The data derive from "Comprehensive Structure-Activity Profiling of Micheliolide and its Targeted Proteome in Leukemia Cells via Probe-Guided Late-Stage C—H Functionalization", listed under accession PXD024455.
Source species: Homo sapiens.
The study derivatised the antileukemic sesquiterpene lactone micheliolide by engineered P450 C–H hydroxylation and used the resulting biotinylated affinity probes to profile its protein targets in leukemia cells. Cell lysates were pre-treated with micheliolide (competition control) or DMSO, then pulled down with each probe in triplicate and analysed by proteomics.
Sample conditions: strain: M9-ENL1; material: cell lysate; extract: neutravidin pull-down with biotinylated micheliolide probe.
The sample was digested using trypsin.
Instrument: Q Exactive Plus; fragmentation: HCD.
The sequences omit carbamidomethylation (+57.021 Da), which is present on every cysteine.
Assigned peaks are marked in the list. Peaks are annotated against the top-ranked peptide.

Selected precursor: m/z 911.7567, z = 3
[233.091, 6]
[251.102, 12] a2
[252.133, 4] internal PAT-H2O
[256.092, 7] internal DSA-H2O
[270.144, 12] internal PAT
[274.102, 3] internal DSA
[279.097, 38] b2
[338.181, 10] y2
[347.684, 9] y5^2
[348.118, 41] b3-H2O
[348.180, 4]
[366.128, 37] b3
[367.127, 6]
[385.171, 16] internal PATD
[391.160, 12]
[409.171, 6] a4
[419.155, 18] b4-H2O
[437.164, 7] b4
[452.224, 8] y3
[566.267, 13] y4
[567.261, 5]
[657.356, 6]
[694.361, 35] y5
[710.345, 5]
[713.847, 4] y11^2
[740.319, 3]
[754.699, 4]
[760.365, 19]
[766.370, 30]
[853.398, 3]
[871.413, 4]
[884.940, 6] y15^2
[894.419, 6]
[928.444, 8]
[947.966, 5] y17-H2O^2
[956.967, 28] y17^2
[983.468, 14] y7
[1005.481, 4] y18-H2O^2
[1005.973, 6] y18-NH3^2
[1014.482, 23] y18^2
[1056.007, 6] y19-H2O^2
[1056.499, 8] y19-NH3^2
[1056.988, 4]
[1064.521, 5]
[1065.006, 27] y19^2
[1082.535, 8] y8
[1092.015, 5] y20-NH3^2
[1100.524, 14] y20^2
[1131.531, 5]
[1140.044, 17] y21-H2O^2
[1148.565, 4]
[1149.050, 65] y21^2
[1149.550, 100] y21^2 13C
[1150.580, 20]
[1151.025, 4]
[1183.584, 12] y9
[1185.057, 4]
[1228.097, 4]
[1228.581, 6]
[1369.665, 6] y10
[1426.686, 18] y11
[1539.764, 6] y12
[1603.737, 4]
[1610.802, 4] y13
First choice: YDSAPATDGSGTALGWTVAW[Dioxidation]KNNYR
Posterior probability: 90%
Formula: C120H173N33O41
Monoisotopic mass: 2732.2467 Da
Error: +0.6 ppm
Cleavages seen: 19 of 24
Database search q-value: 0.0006
Observed mass: 2732.248 Da
Stretches of unproven order: Y1-D2, G9-S10, G11-T12, A19-W20, Y24-R25